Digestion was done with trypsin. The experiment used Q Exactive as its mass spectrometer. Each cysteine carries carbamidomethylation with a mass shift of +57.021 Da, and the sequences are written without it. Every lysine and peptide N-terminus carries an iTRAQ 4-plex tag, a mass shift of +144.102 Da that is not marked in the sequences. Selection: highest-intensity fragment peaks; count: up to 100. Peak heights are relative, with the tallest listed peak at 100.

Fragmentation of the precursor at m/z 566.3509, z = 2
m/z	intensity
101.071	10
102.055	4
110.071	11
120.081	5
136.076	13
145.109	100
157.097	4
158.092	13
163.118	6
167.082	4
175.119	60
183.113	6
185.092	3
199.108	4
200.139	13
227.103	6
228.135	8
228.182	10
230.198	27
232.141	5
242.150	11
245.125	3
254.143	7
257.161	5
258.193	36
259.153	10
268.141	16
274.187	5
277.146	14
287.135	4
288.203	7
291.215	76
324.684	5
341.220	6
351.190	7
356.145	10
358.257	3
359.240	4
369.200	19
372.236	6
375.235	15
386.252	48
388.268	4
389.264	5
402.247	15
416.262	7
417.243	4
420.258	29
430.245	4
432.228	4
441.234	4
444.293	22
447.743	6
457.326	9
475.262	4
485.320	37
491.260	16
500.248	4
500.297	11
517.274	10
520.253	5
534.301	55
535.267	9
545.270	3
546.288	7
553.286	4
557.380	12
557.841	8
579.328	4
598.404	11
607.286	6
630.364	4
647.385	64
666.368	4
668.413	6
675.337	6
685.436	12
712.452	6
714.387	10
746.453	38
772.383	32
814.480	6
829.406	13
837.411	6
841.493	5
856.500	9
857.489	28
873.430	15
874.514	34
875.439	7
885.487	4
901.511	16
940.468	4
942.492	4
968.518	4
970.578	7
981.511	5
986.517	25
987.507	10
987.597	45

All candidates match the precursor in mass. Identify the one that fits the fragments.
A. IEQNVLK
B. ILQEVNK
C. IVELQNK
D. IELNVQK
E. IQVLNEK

Answer: E

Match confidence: very high
Fragment matches: 291.215 y1 | 420.258 y2 | 534.301 y3 | 647.385 y4 | 746.453 y5 | 874.514 y6 | 258.193 b1 | 386.252 b2 | 485.320 b3 | 598.404 b4 | 712.452 b5 | 841.493 b6 | 274.187 y1-NH3 | 402.247 y2-H2O | 517.274 y3-NH3 | 630.364 y4-NH3 | 856.500 y6-H2O | 857.489 y6-NH3 | 230.198 a1 | 358.257 a2 | 457.326 a3 | 557.841 precursor-NH3++ | 200.139 internal-QV-CO | 228.135 internal-QV | 341.220 internal-QVL | 101.071 immonium Q | 102.055 immonium E | 145.109 intact tag